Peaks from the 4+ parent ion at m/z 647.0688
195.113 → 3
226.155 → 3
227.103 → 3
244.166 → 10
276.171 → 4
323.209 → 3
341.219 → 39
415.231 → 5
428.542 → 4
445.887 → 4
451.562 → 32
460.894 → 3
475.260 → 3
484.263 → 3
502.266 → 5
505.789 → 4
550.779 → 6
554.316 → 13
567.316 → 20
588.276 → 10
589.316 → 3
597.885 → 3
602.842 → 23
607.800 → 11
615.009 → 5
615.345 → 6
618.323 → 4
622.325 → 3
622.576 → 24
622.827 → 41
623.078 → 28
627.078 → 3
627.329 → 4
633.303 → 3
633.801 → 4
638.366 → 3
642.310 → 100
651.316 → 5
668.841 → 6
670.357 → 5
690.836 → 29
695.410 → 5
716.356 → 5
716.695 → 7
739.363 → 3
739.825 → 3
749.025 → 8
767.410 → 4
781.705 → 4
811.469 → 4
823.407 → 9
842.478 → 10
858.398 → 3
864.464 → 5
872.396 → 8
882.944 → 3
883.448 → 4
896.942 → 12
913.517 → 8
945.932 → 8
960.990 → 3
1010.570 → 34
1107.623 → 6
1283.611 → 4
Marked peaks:
195.113,int. PP
226.155,y2-H2O
227.103,int. PE
244.166,y2
276.171,int. FK
323.209,y3-H2O
341.219,y3
484.263,b9-H2O^2
502.266,int. FKPE
505.789,y9^2
550.779,b10^2
554.316,y10^2
567.316,y5
588.276,b6
602.842,y11^2
607.800,b11^2
622.576,precursor-H3PO4^4
622.827,precursor-H3PO4^4 iso1
623.078,precursor-H3PO4^4 iso2
638.366,int. PPPAFK
642.310,b12-H3PO4^2
670.357,int. PAFKPE
690.836,b13-H3PO4^2
695.410,y6
739.363,b14-H3PO4^2
739.825,b13^2
749.025,b20^3
823.407,b16-H3PO4^2
842.478,y7
872.396,b16^2
896.942,b17-H3PO4^2
913.517,y8
945.932,b17^2
960.990,b18-H3PO4^2
1010.570,y9
1107.623,y10
1283.611,b12-H3PO4
First choice: RAASSDQLRDNS[+79.9663]PPPAFKPEPPK [99%]
Mass error: +1.0 ppm
Observed mass: 2584.246 Da
Order not shown by the fragments: R1-D6, Q7-D10, P19-E20, P22-K23

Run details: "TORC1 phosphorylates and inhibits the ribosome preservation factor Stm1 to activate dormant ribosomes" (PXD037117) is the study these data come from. Organisms in this study: Saccharomyces cerevisiae and Homo sapiens. The peptides were measured on Orbitrap Fusion Lumos.